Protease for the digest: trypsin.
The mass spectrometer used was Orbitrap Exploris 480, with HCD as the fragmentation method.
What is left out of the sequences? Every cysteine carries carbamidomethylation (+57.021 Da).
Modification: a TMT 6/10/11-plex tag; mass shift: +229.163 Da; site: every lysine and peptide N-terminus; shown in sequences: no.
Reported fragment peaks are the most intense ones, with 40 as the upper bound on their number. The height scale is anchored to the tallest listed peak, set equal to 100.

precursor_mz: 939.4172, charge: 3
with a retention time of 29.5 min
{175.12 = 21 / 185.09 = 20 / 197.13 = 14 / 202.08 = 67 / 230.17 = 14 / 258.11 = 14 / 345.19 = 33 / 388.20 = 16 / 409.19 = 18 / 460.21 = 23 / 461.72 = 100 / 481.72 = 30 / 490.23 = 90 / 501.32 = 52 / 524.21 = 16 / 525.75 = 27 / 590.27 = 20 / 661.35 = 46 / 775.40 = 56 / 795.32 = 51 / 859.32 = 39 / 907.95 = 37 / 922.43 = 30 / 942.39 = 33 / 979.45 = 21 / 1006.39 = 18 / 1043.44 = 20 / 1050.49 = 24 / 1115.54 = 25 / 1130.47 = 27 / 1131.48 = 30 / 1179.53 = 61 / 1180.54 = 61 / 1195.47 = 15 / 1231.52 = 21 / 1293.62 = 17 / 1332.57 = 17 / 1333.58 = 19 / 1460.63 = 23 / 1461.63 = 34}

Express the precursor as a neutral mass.
2815.230 Da, where the mass equals 3 times (m/z − 1.00728).

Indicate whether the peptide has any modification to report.
Yes, it has oxidation on M6 and oxidation on M23.

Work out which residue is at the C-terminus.
R (arginine).

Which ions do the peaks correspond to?
| m/z | ion |
|---|---|
| 1180.54 | b9+ isotope |
| 1179.53 | b9+ |
| 775.40 | b5+ |
| 501.32 | b3+ |
| 795.32 | y7-CH4SO+ |
| 661.35 | b4+ |
| 859.32 | y7+ |
| 1461.63 | y14-CH4SO+ isotope |
| 942.39 | y8-CH4SO+ |
| 345.19 | y3-CH4SO+ |
| 1131.48 | y10-CH4SO+ isotope |
| 922.43 | b6+ |
| 1130.47 | y10-CH4SO+ |
| 1115.54 | b9-CH4SO+ |
| 1050.49 | b8+ |
| 1460.63 | y14-CH4SO+ |
| 460.21 | y4-CH4SO+ |
| 1231.52 | y11-CH4SO+ |
| 979.45 | b7+ |
| 175.12 | y1+ |
| 1043.44 | y9-CH4SO+ |
| 1333.58 | y12-CH4SO+ isotope |
| 409.19 | y3+ |
| 1006.39 | y8+ |
| 1332.57 | y12-CH4SO+ |
| 524.21 | y4+ |
| 258.11 | internal-GAE |
| 230.17 | whole tag |

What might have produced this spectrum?
- GTICNM(+15.99)GAEIGATTSTFGYDDSM(+15.99)R	high, 99%

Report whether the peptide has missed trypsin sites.
It has none.

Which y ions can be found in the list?
y1, y3, y4, y7 and y8.

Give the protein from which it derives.
Aconitate hydratase A (AOB46_09485, A0A0N0ZYA3, Chryseobacterium indologenes), residues 249 to 272; the same sequence is also encoded elsewhere (other genes: 4).

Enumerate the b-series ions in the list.
b3, b4, b5, b6, b7, b8 and b9.